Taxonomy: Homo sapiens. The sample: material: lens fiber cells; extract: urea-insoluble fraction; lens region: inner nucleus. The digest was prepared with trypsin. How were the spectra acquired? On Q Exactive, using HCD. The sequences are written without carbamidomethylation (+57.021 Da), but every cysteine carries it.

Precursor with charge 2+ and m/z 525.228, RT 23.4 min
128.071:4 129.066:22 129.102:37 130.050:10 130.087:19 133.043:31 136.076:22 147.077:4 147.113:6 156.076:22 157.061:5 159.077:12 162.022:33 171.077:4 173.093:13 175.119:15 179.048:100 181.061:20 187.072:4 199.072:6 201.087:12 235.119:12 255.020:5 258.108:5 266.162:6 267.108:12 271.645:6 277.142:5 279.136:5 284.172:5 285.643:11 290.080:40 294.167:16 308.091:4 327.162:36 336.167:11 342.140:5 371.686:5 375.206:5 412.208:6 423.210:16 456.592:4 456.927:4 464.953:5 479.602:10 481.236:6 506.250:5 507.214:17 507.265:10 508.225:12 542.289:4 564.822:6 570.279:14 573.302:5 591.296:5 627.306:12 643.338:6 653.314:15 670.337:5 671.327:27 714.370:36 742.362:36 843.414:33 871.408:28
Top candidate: RHEFTAEC
Match confidence: 99%
Also possible: none close
Modified residues: only the fixed ones | Explained intensity: 50% | Precursor neutral mass: 1048.441 Da | Peptide ends: one end was not made by the enzyme | Order taken from the database: R1-H2
Assignments: 133.043 -> Imm-C(cam); 179.048 -> y(1); 277.142 -> b(2)-17; 285.643 -> b(4)^2; 290.080 -> y(2)-18; 294.167 -> b(2); 308.091 -> y(2); 327.162 -> b(5)-18^2; 336.167 -> b(5)^2; 371.686 -> b(6)^2; 423.210 -> b(3); 570.279 -> b(4); 653.314 -> b(5)-18; 671.327 -> b(5); 714.370 -> a(6); 742.362 -> b(6); 843.414 -> a(7); 871.408 -> b(7)